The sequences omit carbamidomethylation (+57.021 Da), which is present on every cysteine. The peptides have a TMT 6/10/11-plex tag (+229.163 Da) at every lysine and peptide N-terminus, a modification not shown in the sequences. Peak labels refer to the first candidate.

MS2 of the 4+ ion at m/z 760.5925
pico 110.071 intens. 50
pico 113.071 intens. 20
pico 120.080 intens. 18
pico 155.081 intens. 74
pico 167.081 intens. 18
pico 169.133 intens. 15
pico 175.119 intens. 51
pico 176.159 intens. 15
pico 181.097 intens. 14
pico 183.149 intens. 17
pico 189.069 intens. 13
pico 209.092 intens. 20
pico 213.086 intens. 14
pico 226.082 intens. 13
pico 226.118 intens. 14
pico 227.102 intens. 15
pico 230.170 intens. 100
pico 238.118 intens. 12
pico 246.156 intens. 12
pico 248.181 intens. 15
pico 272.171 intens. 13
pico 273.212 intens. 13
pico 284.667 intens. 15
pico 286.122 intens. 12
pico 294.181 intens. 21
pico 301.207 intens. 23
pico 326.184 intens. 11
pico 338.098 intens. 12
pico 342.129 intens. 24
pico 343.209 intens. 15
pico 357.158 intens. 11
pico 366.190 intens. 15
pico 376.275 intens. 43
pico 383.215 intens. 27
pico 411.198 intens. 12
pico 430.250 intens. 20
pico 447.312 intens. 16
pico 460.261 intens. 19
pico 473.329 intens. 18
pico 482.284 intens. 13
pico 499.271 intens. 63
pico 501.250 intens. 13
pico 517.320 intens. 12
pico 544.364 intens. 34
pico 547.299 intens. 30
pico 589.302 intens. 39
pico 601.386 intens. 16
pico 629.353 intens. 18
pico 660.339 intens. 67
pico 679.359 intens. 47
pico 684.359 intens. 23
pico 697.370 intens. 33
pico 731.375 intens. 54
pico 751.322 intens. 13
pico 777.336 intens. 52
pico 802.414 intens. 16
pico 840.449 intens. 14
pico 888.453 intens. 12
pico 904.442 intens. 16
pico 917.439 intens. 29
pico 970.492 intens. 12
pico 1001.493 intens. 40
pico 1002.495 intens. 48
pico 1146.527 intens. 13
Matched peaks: {"175.119": "y1 +R", "246.156": "y2 +A", "343.209": "y3 +P", "547.299": "y5 +GF", "684.359": "y6 +H", "904.442": "y8 +GY", "1001.493": "y9 +P", "501.250": "y9++", "460.261": "b2 +TE", "589.302": "b3 +E", "660.339": "b4 +A", "731.375": "b5 +A", "802.414": "b6 +A", "917.439": "b7 +D", "326.184": "y3-NH3", "110.071": "immonium H", "120.080": "immonium F", "230.170": "intact tag", "1002.495": "y9 isotope"}
Ranking: {"TEEAAADGGGGMQNEPLT(ph)PGYHGFPAR": 0.99}
Modified residues: phosphorylation on T18; Elemental formula: C124[13C]4H193N35[15N]O46PS; Calculated monoisotopic mass: 3038.3433 Da; Intensity explained: 41%; Backbone bonds with an ion: 13 of 26; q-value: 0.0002; Neutral mass: 3038.341 Da; Order not shown by the fragments: T1-E2, G8-T18, G20-Y21, G23-F24

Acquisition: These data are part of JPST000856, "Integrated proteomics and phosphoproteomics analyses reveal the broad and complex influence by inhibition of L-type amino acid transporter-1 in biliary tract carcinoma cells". Sample source (organism): Homo sapiens. Conditions of this sample: strain: KKU-100; material: biliary tract cancer cells; extract: IMAC phosphopeptide enrichment. Enzymatic digestion was performed using trypsin. MS instrument: Q Exactive.